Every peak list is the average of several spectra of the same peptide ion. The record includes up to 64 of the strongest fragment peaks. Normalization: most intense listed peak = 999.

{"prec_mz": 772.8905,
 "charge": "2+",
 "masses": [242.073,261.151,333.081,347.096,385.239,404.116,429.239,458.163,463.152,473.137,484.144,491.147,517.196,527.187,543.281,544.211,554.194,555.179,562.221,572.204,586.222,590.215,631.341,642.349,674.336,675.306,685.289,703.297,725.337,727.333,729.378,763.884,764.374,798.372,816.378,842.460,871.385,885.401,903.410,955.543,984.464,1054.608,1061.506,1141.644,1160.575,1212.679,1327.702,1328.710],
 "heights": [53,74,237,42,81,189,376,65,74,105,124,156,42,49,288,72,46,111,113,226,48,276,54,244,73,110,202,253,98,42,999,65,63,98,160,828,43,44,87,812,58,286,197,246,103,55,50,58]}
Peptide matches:
1. GC(cam)DASVLLSVNPAGGK (high, 99%)
Formula: C64H109N19O23S
Calculated mass: 1543.7664 Da
Backbone bonds with an ion: 11 of 15
Annotated peaks: 261.151 is y3, 333.081 is b3, 347.096 is C(cam)DA internal, 404.116 is b4, 429.239 is y5, 463.152 is a5, 473.137 is b5-H2O, 491.147 is b5, 543.281 is y6, 562.221 is a6, 572.204 is b6-H2O, 590.215 is b6, 642.349 is y7, 675.306 is a7, 685.289 is b7-H2O, 703.297 is b7, 729.378 is y8, 798.372 is b8-H2O, 816.378 is b8, 842.460 is y9, 885.401 is b9-H2O, 903.410 is b9, 955.543 is y10, 984.464 is b10-H2O, 1054.608 is y11, 1141.644 is y12, 1212.679 is y13, 1327.702 is y14, 1328.710 is y14 iso1

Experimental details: The sample is from Zea mays. Fragmentation type: CID.